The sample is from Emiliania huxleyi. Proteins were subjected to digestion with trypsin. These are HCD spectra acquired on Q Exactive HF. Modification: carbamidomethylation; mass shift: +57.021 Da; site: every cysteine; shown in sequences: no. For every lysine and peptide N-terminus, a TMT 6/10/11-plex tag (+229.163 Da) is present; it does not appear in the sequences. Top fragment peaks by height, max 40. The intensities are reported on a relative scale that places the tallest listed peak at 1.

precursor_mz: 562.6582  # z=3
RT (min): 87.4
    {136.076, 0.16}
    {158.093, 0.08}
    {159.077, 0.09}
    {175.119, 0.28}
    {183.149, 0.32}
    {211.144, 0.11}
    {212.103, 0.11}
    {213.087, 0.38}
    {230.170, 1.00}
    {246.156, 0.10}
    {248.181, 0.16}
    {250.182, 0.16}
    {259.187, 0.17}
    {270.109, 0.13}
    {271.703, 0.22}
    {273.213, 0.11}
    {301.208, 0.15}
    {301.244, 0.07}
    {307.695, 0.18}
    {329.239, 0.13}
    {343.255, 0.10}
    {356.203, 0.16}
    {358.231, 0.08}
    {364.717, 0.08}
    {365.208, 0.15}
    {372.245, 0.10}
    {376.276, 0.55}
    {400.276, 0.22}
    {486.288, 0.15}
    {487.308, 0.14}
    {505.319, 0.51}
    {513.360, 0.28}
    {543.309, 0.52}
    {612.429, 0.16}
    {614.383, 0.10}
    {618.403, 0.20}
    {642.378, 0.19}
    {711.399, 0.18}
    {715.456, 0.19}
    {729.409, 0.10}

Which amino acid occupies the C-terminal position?
Lysine, i.e. K.

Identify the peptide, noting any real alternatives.
AAGGGVSAGNPLEK (prob. 0.99)

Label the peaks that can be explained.
y1	376.28
y2	505.32
y3	618.40
y4	715.46
y4++	358.23
b1	301.21
b2	372.25
b4	486.29
b5	543.31
b6	642.38
b7	729.41
y2-H2O	487.31
b7-H2O	711.40
a1	273.21
a6	614.38
whole tag	230.17

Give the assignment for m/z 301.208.
What appears at m/z 301.208 is b1, namely the first residue (A), charge 1+.

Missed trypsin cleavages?
None present.

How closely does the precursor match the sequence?
Since the calculated m/z is 562.6577, the error works out to +0.8 ppm.